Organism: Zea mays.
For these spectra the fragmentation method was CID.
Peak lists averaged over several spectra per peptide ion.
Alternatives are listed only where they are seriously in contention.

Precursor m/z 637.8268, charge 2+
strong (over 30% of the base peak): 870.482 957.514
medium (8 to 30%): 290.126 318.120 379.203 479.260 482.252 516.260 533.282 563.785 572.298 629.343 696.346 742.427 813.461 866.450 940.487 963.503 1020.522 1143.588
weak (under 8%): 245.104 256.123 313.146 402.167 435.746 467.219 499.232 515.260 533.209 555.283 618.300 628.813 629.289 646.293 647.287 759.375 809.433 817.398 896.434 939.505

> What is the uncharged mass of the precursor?
That works out to 1273.639 Da: (m/z − 1.00728) × 2.

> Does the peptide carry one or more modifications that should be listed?
The answer is no.

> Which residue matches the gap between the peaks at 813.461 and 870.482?
Gap of 57.021 observed, consistent with residue mass 57.021 for glycine (G).

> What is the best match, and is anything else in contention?
MWSGALLHGFR
Confidence: 99%

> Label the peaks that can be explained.
| m/z | ion |
|---|---|
| 957.514 | y9 |
| 870.482 | y8 |
| 516.260 | y4 |
| 290.126 | a2 |
| 742.427 | y6 |
| 629.343 | y5 |
| 572.298 | y10 2+ |
| 1143.588 | y10 |
| 813.461 | y7 |
| 379.203 | y3 |
| 563.785 | y10-NH3 2+ |
| 479.260 | y9 2+ |
| 318.120 | b2 |
| 940.487 | y9-NH3 |
| 533.209 | b5 |
| 628.813 | parent-H2O 2+ |
| 896.434 | b8 |
| 759.375 | b7 |
| 499.232 | y4-NH3 |
| 939.505 | y9-H2O |
| 646.293 | b6 |
| 435.746 | y8 2+ |
| 402.167 | internal-WSGA |
| 618.300 | a6 |

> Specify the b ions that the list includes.
b2, b5, b6, b7 and b8.

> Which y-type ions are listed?
y3, y4, y5, y6, y7, y8, y9 and y10.